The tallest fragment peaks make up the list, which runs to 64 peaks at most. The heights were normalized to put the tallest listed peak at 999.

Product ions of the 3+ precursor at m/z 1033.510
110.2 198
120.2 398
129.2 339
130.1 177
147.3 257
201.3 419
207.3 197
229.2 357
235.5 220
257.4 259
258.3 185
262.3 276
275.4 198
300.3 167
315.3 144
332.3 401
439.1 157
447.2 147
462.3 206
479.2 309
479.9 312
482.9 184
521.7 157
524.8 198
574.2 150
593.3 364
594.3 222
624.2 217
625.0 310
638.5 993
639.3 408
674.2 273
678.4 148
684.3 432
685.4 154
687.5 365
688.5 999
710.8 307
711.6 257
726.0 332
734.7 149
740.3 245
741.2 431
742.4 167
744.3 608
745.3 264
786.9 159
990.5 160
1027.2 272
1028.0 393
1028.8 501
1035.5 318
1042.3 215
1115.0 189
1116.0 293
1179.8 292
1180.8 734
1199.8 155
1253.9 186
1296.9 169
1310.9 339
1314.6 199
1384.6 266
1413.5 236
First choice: EVLADRPLFPHVLC[Carbamidomethyl]HNC[Carbamidomethyl]AVEFNFGQK via the M+1 peak (prob. 80%); else EVLADRPLFPHVLC[Carbamidomethyl]HN[Deamidated]C[Carbamidomethyl]AVEFNFGQK (prob. 5%)
Source protein: Heterogeneous nuclear ribonucleoprotein U (Hnrnpu, Q8VEK3) | Position in protein: 413-438 | Species: Mus musculus | Neutral mass: 3097.508 Da (M+1 peak)
Peak assignments (top candidate): 120.2 is immonium F; 207.3 is b4^2+; 229.2 is b2; 332.3 is y3; 462.3 is y4-NH3; 479.2 is y4; 593.3 is y5; 638.5 is b11^2+; 684.3 is b6; 685.4 is b6 iso1; 710.8 is b18^3+; 726.0 is y12^2+; 740.3 is y6; 744.3 is b13^2+; 786.9 is b20^3+; 990.5 is y25^3+; 1027.2 is p-H2O^3+; 1028.8 is y17^2+; 1115.0 is b19^2+; 1179.8 is b20^2+

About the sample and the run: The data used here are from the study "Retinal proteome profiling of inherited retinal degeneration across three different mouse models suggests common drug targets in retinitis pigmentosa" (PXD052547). The sample was sourced from Mus musculus. The study profiles the retinal proteome of three inherited retinal degeneration mouse models (rd10, RhoP23H/WT and Rpe65 knockout) against age- and sex-matched wild-type mice to find shared disease pathways and drug targets in retinitis pigmentosa. Cohorts were raised at two institutions and measured in three facilities with data-dependent or data-independent acquisition. The runs here are P23H heterozygous retinas from one data-dependent acquisition cohort. Protease: trypsin. These are HCD spectra acquired on Orbitrap Fusion Lumos. Expect fragment mass errors of up to 0.5 m/z.